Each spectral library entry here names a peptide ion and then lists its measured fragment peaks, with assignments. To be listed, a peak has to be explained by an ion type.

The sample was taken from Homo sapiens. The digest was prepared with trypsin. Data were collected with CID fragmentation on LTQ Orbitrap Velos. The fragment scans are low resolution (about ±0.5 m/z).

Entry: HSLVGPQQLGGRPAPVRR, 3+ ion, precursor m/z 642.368
225.2,0.137 [b2] 437.4,0.140 [b4] 527.4,0.148 [y4] 567.9,0.067 [y16(3+)] 591.2,0.090 [b6] 695.5,0.074 [y6] 745.2,1.000 [y14(2+)] 794.8,0.588 [y15(2+)]
851.2,0.630 [y16(2+)] 876.4,0.378 [b17(2+)] 894.8,0.397 [y17(2+)]
Confidence: firm, 99%